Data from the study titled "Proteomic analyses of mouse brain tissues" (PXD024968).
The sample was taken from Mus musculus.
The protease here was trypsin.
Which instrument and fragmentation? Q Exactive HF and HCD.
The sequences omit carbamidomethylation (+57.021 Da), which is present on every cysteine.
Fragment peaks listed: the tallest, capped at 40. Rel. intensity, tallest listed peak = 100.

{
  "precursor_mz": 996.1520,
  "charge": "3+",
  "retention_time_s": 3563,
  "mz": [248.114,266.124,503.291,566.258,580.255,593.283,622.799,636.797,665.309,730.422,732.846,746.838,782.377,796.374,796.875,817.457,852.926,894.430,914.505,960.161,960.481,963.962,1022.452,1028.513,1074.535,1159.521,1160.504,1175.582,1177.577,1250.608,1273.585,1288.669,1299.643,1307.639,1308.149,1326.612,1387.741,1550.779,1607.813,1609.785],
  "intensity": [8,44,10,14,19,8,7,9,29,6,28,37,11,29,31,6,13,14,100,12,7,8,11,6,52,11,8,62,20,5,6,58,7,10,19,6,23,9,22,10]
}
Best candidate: GWEFM[Oxidation]WNERLGYILTCPSNLGTGLR (confidence 90%)
Calculated monoisotopic mass: 2985.4266 Da
Precursor mass error: +2.5 ppm
Matched intensity: 40%
Bonds covered: 8 of 24
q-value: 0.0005
Measured neutral mass: 2985.434 Da
Order not shown by the fragments: G1-E3, F4-I13, N19-L20, G21-R25
Annotation: 503.29 = y5, 730.42 = y7, 817.46 = y8, 914.51 = y9, 1074.54 = y10, 1175.58 = y11, 1288.67 = y12, 1307.64 = y22²⁺, 1308.15 = y22²⁺ iso1